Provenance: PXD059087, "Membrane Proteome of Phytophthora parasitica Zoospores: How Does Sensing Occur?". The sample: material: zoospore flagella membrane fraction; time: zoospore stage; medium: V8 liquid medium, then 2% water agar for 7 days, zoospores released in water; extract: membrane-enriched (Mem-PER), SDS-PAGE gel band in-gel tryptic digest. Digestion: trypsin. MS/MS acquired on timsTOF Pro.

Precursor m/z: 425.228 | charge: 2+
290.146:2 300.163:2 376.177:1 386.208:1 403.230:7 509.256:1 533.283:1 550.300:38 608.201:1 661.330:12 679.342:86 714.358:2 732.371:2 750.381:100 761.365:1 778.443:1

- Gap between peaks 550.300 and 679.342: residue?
  That is a gap of 129.042, so it matches glutamate (E) (residue mass 129.043).

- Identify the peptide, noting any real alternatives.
  - VAEFLDR	99%

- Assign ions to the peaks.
  290.146  y2
386.208  y3-NH3
403.230  y3
550.300  y4
661.330  y5-H2O
679.342  y5
732.371  y6-H2O
750.381  y6

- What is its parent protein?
  Serine hydroxymethyltransferase (L914_03645, W2HF16), residues 398 to 404; it is shared, with other genes numbering 2.